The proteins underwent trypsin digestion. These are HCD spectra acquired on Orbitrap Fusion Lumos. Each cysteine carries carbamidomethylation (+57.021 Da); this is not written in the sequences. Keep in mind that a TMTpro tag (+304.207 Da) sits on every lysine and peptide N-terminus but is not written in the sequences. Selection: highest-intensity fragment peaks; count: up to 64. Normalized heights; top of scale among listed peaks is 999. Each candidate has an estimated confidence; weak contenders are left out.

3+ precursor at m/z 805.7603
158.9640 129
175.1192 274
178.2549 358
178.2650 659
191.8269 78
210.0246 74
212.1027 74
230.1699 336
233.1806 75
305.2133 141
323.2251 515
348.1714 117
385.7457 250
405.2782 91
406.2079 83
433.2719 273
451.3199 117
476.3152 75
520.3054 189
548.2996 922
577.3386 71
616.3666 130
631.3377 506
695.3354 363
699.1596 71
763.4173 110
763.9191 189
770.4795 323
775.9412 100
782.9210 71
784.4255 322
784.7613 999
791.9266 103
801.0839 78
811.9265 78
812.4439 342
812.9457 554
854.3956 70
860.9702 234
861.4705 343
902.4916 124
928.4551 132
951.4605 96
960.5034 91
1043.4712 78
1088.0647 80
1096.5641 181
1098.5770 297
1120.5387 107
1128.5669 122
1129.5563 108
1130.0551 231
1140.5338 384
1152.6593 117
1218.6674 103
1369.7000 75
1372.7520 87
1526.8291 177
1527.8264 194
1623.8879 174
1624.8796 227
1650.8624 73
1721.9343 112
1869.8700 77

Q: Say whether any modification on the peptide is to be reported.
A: Yes, the peptide carries oxidation on M3.

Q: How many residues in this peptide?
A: 16 residues long.

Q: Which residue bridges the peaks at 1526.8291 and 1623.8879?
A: The match is proline (P): gap 97.0588, residue mass 97.0528.

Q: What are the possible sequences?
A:
1) QDM[+15.9949]PPPGGYGPIDYKR, probability 0.99

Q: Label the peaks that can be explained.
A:
* 175.12 = y1
* 770.48 = y3
* 385.75 = y3++
* 1152.66 = y7
* 1372.75 = y9
* 1526.83 = y11
* 763.92 = y11++
* 1623.89 = y12
* 812.44 = y12++
* 860.97 = y13++
* 433.27 = b1
* 548.30 = b2
* 695.34 = b3
* 631.34 = b3-CH4SO
* 405.28 = a1
* 520.31 = a2
* 784.43 = precursor-CH4SO+++
* 212.10 = int. PGG
* 406.21 = int. PPPGG
* 305.21 = tag ion
* 812.95 = y12++ isotope
* 861.47 = y13++ isotope
* 1527.83 = y11 isotope
* 1624.88 = y12 isotope

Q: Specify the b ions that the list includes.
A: b1, b2 and b3.